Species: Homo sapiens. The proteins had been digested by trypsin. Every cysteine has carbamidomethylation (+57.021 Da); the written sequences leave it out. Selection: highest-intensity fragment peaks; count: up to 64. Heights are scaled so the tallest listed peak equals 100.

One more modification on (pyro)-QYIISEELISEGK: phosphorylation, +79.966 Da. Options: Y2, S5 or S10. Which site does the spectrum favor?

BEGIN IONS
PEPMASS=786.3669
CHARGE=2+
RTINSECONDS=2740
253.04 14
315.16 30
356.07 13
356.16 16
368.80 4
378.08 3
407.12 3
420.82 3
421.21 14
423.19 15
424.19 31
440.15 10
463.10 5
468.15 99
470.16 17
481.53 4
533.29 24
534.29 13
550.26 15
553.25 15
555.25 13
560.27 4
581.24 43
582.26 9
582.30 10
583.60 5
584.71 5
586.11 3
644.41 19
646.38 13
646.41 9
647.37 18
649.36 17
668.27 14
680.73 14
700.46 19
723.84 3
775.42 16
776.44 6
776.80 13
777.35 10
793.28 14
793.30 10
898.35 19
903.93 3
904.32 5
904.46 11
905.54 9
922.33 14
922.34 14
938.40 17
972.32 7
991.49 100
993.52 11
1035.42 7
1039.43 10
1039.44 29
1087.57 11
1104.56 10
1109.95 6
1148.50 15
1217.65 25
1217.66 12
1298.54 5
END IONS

The peptide is (pyro)-QY(ph)IISEELISEGK, with the modification on Y2. Looking at b3 at 468.15, b4 at 581.24 and y9 at 991.49, the match is with Y2, not with S5. Judged by b3 at 468.15, b4 at 581.24 and y9 at 991.49, the fit is to Y2 and not to S10.

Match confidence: firm
Ion assignments: y3-H2O 315.16, a3 440.15, b3 468.15, y5 533.29, b4 581.24, y6 646.38, b5 668.27, y7 775.42, y8 904.46, y9 991.49, b8 1039.44, y10-NH3 1087.57, y10 1104.56, y11 1217.66